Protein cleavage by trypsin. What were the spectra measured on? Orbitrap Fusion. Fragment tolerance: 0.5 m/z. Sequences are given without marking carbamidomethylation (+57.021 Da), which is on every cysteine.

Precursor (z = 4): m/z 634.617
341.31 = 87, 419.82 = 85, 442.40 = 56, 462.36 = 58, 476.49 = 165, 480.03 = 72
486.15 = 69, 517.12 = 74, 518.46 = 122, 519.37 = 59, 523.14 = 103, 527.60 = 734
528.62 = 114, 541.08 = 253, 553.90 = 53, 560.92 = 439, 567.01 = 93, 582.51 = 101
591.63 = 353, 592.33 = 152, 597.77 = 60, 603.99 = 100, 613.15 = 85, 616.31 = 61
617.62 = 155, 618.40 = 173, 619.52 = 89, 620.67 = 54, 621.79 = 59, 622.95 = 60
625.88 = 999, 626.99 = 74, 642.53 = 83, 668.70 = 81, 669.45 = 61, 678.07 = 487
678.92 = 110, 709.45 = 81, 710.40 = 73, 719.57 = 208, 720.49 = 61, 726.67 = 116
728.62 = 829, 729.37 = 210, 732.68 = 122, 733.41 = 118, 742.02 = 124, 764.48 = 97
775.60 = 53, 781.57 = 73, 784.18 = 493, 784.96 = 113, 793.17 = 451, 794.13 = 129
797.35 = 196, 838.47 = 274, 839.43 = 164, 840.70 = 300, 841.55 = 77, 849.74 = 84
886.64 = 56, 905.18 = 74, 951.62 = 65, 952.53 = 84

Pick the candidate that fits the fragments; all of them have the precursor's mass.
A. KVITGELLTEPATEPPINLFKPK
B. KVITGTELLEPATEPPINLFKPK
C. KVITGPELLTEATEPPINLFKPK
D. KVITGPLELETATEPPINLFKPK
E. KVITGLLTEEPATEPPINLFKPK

Option D: KVITGPLELETATEPPINLFKPK.

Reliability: 0.99
Peak annotations: 341.31 -> b_3, 419.82 -> b_8^2, 442.40 -> b_4, 476.49 -> b_9^2, 527.60 -> y_9^2, 541.08 -> b_10^2, 582.51 -> b_11-H2O^2, 591.63 -> b_11^2, 642.53 -> y_11^2, 678.07 -> y_12^2, 709.45 -> b_7, 728.62 -> y_13^2, 742.02 -> b_14^2, 793.17 -> y_14^2, 838.47 -> b_8, 839.43 -> b_8 iso1, 849.74 -> y_15^2, 951.62 -> b_9, 952.53 -> b_18^2